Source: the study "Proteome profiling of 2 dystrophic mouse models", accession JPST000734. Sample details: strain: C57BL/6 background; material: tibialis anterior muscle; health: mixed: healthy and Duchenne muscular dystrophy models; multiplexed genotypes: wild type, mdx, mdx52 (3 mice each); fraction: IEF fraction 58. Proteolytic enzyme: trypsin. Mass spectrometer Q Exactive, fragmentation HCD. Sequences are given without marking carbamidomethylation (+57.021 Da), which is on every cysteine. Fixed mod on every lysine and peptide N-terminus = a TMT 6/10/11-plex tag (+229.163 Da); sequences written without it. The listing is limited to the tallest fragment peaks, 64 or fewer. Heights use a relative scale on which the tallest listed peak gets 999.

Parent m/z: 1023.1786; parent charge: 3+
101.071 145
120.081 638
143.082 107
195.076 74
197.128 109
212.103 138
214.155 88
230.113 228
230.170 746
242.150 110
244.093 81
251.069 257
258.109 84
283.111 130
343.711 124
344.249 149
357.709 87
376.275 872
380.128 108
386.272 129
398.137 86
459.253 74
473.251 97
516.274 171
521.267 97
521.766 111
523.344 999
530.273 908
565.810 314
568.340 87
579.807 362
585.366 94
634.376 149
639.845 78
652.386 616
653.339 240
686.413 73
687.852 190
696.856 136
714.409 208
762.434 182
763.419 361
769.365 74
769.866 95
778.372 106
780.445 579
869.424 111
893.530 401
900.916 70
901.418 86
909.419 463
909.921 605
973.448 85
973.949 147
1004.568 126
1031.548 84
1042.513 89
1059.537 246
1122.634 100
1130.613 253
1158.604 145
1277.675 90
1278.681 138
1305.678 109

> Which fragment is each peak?
y1 +K at 376.28 | y2 +F at 523.34 | y3 +E at 652.39 | y4 +Q at 780.45 | y5 +I at 893.53 | y7 +TQ at 1122.63 | b1 +R at 386.27 | b4 +AGA at 585.37 | b5 +E at 714.41 | b5(2+) at 357.71 | b8(2+) +GSS at 473.25 | b9 +N at 1059.54 | b9(2+) at 530.27 | b10 +V at 1158.60 | b10(2+) at 579.81 | b11 +F at 1305.68 | b11(2+) at 653.34 | b12(2+) +S at 696.86 | b13(2+) +M[+31.9898] at 778.37 | b15(2+) +FD at 909.42 | b16(2+) +Q at 973.45 | y3-18 at 634.38 | y4-18 at 762.43 | y4-17 at 763.42 | y6-17 at 1004.57 | b4-17 at 568.34 | b9-17 at 1042.51 | b9-18(2+) at 521.27 | b12-18(2+) at 687.85 | b13-18(2+) at 769.37 | b13-17(2+) at 769.87 | a5 at 686.41 | a9 at 1031.55 | a10 at 1130.61 | a11 at 1277.68 | int QT-18 at 212.10 | int QI-28 at 214.16 | int QT at 230.11 | int QI at 242.15 | int DQ at 244.09 | int SM[+31.9898] at 251.07 | int QE at 258.11 | int FSM[+31.9898]-18 at 380.13 | int FSM[+31.9898] at 398.14 | Imm-Q at 101.07 | Imm-F at 120.08 | cleaved tag at 230.17 | b9-18(2+)+i at 521.77 | b15(2+)+i at 909.92 | b16(2+)+i at 973.95 | a11+i at 1278.68

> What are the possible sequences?
RAGAEGSSNVFSM[+31.9898]FDQTQIQEFK - strong

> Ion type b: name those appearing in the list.
b1, b4, b5, b8, b9, b10, b11, b12, b13, b15 and b16.

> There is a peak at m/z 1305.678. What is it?
Assignment for m/z 1305.678: b11, i.e. the first 11 residues (RAGAEGSSNVF), charge 1+.

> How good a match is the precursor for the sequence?
The calculated value is m/z 1023.1780, and the resulting error is +0.6 ppm.

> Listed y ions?
y1, y2, y3, y4, y5 and y7.